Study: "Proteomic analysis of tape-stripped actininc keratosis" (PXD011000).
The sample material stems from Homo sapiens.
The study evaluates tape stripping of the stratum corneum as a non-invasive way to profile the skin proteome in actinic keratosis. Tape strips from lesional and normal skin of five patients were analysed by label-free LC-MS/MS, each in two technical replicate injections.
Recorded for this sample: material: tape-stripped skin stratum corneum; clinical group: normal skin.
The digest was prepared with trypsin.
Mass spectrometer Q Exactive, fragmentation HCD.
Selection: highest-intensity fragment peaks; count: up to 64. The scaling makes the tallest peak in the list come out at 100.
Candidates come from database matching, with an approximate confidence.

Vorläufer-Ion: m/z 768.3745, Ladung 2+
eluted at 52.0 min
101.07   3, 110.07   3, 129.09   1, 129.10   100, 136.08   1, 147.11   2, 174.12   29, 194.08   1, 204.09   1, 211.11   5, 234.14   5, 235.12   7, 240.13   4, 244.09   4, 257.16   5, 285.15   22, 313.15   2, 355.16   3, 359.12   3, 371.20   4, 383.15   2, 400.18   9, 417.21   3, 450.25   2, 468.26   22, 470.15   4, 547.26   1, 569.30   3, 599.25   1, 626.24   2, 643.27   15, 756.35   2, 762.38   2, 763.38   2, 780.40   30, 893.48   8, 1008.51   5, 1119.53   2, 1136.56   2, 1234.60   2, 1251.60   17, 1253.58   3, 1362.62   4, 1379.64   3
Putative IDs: {"[Carbamidomethyl]-VQDQDLPNTPHSK": "85%"}
PTMs: carbamidomethylation on the N-terminus; Precursor error: -2.0 ppm; Intensity explained: 84%; Bond coverage: 11 of 12; Species: Homo sapiens
What each peak is:
101.07 imm(Q)
110.07 imm(H)
129.10 a1
147.11 y1
234.14 y2
235.12 PH internal
244.09 QD internal
257.16 a2
285.15 b2
313.15 PNT internal
359.12 DQD internal
371.20 y3
383.15 b3-NH3
400.18 b3
450.25 y4-H2O
468.26 y4
547.26 PNTPH internal
569.30 y5
626.24 b5-NH3
643.27 b5
756.35 b6
762.38 y7-H2O
763.38 y7-NH3
780.40 y7
893.48 y8
1008.51 y9
1119.53 y10-NH3
1136.56 y10
1251.60 y11
1362.62 y12-NH3
1379.64 y12